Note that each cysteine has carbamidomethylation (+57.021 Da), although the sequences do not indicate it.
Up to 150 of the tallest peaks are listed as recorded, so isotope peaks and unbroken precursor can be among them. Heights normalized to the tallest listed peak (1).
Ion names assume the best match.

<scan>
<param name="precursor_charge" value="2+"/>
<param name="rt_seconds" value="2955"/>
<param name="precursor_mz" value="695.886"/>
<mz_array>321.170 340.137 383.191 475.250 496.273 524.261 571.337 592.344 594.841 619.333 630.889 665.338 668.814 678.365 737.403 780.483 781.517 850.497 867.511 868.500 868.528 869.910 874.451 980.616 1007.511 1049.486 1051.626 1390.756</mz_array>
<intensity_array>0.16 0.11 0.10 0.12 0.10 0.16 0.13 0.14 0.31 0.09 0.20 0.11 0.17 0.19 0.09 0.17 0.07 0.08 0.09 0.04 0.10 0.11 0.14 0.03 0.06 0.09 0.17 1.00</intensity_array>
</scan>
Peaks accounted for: 780.483 y7; 867.511 y8; 1051.626 y10; 594.841 y11++; 340.137 b3; 524.261 b5; 874.451 b9-H2O; 1390.756 prec
Possible identities:
1. MAHAISPIANPLR (90%)
Chemical formula: C61H103N19O16S
Calculated monoisotopic mass: 1389.7551 Da
Bond coverage: 4 of 12
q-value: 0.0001
From protein: Large ribosomal subunit protein uL29 (rpmC, A5FMZ2)
Neutral mass: 1389.757 Da
Order taken from the database: M1-A2, A4-I5, P7-R13

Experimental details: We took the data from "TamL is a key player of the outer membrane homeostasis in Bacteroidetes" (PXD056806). Taxonomy: Flavobacterium johnsoniae. Recorded for this sample: medium: CYE medium. Enzymatic digestion was performed using trypsin. Instrument = timsTOF Pro.